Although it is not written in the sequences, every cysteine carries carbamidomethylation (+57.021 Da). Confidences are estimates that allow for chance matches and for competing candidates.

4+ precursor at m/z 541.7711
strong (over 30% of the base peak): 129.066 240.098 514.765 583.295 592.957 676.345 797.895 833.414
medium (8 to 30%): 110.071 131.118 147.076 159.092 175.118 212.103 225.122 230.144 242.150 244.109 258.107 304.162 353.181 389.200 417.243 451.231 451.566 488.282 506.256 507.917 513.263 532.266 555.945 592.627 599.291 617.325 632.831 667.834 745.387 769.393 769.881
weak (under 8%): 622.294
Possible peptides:
1) EQLQAGWSVHPGAQTDRQR	firm
Mods: none
Monoisotopic mass: 2163.0570 Da
Precursor error: -0.8 ppm
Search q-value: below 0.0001
Source protein: Rabphilin-3A (Rph3a, P47708)
Residues: 23-41
Residues whose order the peaks leave open: E1-Q2, L3-Q4, P11-D16, R17-Q18
Peaks accounted for: {"175.118": "y1", "230.144": "y3++", "514.765": "y9++", "583.295": "y10++", "389.200": "y10+++", "632.831": "y11++", "676.345": "y12++", "451.231": "y12+++", "769.393": "y13++", "513.263": "y13+++", "797.895": "y14++", "532.266": "y14+++", "833.414": "y15++", "555.945": "y15+++", "258.107": "b2", "506.256": "y9-NH3++", "667.834": "y12-NH3++", "240.098": "b2-H2O", "353.181": "b3-H2O", "129.066": "AG internal", "242.150": "QL internal", "244.109": "GW internal", "110.071": "H immonium", "159.092": "W immonium", "451.566": "y12+++ iso1"}

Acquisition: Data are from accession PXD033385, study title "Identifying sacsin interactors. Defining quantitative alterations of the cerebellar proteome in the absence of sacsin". Species listed for the study: Homo sapiens and Mus musculus. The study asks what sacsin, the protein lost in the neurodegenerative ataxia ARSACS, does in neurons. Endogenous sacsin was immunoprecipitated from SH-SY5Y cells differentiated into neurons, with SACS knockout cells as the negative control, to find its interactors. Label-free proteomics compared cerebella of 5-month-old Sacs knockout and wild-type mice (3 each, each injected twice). Sample conditions: strain: C57BL/6; material: cerebellum; genotype: wild type; extract: whole tissue lysate (8 M urea); method: Orbitrap Exploris 480. Peptides were produced with trypsin as the protease. The experiment used HCD for fragmentation.